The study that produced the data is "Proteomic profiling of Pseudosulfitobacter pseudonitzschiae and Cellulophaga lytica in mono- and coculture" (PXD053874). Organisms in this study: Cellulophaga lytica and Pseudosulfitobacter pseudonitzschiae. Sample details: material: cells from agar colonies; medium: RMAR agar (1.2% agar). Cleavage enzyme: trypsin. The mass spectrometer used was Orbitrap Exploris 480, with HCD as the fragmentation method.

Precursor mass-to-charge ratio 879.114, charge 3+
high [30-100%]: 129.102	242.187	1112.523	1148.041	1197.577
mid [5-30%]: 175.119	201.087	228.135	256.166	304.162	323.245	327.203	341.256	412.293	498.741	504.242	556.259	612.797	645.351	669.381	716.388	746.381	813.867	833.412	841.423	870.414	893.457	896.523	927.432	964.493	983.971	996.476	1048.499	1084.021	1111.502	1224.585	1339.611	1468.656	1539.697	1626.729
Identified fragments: 175.12 = y1, 201.09 = int AE, 228.14 = int LN, 242.19 = b2, 304.16 = y2, 323.25 = b3-18, 341.26 = b3, 412.29 = b4, 498.74 = y8^2, 504.24 = y4, 556.26 = y9^2, 612.80 = y10^2, 746.38 = y6, 813.87 = y14^2, 833.41 = y7, 841.42 = y23^3, 870.41 = y15^2, 893.46 = b17-17^2, 896.52 = b9, 927.43 = y16^2, 983.97 = y17^2, 996.48 = y8, 1048.50 = y18^2, 1084.02 = y19^2, 1111.50 = y9, 1112.52 = y20^2, 1148.04 = y21^2, 1197.58 = y22^2, 1224.59 = y10, 1339.61 = y11, 1468.66 = y12, 1539.70 = y13, 1626.73 = y14
Top hit: LKVAGAELNISAEDIDYSNKAEER [99%]
PTMs: none; Formula: C112H183N31O42; Matched intensity: 77%; Cleavages seen: 21 of 23; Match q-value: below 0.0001; Order taken from the database: N19-K20, A21-E22